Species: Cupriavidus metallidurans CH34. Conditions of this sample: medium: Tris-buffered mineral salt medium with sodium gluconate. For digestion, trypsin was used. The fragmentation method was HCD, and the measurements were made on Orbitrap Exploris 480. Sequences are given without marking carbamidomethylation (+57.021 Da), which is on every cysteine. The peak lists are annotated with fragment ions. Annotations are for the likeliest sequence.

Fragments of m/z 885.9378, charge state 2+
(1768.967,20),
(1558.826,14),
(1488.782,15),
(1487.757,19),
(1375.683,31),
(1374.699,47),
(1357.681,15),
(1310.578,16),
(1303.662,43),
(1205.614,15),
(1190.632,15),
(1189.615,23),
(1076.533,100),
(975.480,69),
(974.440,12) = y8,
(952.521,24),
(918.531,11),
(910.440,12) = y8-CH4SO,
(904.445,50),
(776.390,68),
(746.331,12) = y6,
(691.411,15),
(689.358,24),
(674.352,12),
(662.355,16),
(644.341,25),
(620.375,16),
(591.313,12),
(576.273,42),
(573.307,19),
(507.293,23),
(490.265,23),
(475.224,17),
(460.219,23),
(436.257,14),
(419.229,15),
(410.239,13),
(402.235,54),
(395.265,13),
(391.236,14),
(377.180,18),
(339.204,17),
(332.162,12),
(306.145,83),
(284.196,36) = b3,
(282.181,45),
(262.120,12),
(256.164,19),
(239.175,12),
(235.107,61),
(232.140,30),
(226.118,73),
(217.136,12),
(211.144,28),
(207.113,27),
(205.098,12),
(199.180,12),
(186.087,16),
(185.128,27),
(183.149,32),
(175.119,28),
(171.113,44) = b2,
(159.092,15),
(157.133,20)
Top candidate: VALLDGEVIDSMFM(+15.99)SK (prob. 0.60) / VALLDGEVIDSM(+15.99)FMSK (prob. 0.30)
The doubt is over which residue is modified.
Observed mass: 1769.861 Da
Probable second peptide in the scan: YAALATAPQPLAIANLTAQSITNEGR (3+, m/z 885.81): 175.119 -> y1; 232.140 -> y2; 235.107 -> b2; 306.145 -> b3; 419.229 -> b4; 475.224 -> y4; 490.265 -> b5; 576.273 -> y5; 591.313 -> b6; 662.355 -> b7; 689.358 -> y6; 776.390 -> y7; 904.445 -> y8; 975.480 -> y9; 1076.533 -> y10; 1189.615 -> y11; 1303.662 -> y12; 1374.699 -> y13; 1558.826 -> y15